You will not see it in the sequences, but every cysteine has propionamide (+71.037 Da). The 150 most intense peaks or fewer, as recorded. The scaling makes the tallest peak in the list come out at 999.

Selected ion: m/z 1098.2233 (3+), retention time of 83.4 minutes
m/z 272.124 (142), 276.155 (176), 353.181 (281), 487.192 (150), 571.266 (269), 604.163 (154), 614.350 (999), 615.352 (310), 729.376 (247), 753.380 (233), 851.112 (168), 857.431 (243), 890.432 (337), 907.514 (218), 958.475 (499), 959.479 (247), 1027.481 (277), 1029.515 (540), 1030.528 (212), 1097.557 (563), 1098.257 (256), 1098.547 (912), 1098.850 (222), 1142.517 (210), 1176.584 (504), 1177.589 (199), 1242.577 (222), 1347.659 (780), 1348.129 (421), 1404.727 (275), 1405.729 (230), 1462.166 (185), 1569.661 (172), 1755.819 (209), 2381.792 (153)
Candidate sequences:
1) AEVGDVSILVNNAGVVYTSDLFATQDPQIEK 90%
Calculated mass: 3291.6511 Da | Mass error: -0.9 ppm | Intensity explained: 47% | Order not shown by the fragments: A1-V6, S7-V16, Y17-S19, D20-L21, P27-I29, E30-K31
Peak assignments: 276.16 y2; 614.35 y5; 729.38 y6; 857.43 y7; 958.48 y8; 1029.52 y9; 1176.58 y10; 1404.73 y12; 1755.82 y15; 571.27 b6; 753.38 b8-H2O; 272.12 int(VGD); 615.35 y5 13C; 959.48 y8 13C; 1177.59 y10 13C; 1405.73 y12 13C

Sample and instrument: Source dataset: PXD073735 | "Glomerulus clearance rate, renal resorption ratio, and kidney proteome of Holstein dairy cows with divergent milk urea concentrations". The specimen is from Bos taurus. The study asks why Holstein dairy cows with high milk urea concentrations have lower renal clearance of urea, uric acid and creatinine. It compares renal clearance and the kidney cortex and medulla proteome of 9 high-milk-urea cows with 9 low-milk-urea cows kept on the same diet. Recorded for this sample: strain: German Holstein; material: kidney cortex and medulla; medium: total mixed ration, 15% crude protein. Proteolytic enzyme: trypsin. Note that the instrument was Q Exactive HF.